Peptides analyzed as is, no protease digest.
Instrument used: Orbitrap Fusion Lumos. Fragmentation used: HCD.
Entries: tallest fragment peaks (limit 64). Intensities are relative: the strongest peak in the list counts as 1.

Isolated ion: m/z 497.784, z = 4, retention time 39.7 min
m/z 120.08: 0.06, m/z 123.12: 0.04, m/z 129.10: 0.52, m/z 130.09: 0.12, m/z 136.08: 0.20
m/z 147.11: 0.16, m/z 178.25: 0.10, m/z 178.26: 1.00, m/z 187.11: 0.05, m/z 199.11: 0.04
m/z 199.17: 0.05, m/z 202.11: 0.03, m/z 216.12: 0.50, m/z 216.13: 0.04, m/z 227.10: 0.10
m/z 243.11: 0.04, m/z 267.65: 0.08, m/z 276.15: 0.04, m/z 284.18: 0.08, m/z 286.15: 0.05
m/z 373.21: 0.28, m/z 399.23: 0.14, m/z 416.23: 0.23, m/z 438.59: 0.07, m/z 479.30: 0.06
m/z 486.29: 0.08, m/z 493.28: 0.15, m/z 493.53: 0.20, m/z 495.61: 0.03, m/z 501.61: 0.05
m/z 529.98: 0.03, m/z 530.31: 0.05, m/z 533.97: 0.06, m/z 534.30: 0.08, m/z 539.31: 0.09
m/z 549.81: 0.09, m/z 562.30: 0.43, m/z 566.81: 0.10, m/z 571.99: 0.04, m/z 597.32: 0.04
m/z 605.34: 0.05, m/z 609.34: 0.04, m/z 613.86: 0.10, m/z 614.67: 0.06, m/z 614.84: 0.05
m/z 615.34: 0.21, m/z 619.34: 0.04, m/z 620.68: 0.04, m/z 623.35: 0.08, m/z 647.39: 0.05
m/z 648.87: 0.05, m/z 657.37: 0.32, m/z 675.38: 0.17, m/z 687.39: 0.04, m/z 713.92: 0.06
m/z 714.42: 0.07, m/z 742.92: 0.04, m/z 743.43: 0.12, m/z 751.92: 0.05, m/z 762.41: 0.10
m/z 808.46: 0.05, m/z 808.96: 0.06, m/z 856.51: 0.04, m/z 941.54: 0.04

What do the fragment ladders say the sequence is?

For the precursor at m/z 497.784 in charge state 4+, the neutral mass is 1987.107 Da.

In the y series, reading runs from the C-terminus and begins at water plus a proton (19.018):
y1 147.11: +128.09 = K
y2 276.15: +129.04 = E
y3 373.21: +97.06 = P
y4 486.29: +113.08 = L/I
y5 615.34: +129.05 = E
y6 743.43: +128.09 = K
y7 856.51: +113.08 = L/I
Going from the last y ion to the whole peptide (MH+): 1131.60 = a gap, not read here

For the b series, read from the N-terminus and start from a proton (1.007):
b2 286.15: +285.14 = possibly E + R, or V + W
b3 399.23: +113.08 = L/I
b4 562.30: +163.07 = Y
b5 675.38: +113.08 = L/I
b6 762.41: +87.03 = S

The complement of y 856.51 lies 370.20 from b 762.41: a gap, not read here

What the steps support is <gap 285.14>LYLS<gap 370.20>LKELPEK; they leave the rest open. L = Leu or Ile.

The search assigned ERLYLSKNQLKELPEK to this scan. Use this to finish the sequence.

Gap 285.14 -> ER (285.144)
Gap 370.20 -> KNQ (370.196)
The whole peptide comes to 1987.110 Da, against 1987.107 measured.

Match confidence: near certain
Peak identities:
* 147.11 = y1
* 276.15 = y2
* 373.21 = y3
* 187.11 = y3 2+
* 486.29 = y4
* 615.34 = y5
* 743.43 = y6
* 856.51 = y7
* 549.81 = y9 2+
* 613.86 = y10 2+
* 657.37 = y11 2+
* 438.59 = y11 3+
* 713.92 = y12 2+
* 286.15 = b2
* 399.23 = b3
* 562.30 = b4
* 675.38 = b5
* 762.41 = b6
* 566.81 = b9 2+
* 623.35 = b10 2+
* 687.39 = b11 2+
* 751.92 = b12 2+
* 501.61 = b12 3+
* 808.46 = b13 2+
* 539.31 = b13 3+
* 614.67 = b15 3+
* 129.10 = y1-H2O
* 130.09 = y1-NH3
* 597.32 = y5-H2O
* 605.34 = y10-NH3 2+
* 648.87 = y11-NH3 2+
* 614.84 = b10-NH3 2+
* 742.92 = b12-H2O 2+
* 534.30 = a4
* 647.39 = a5
* 493.28 = p-H2O 4+
* 493.53 = p-NH3 4+
* 199.11 = int. PE-CO
* 216.13 = int. SK
* 227.10 = int. PE
* 243.11 = int. NQ
* 136.08 = imm(Y)
* 714.42 = y12 2+ M+1
* 808.96 = b13 2+ M+1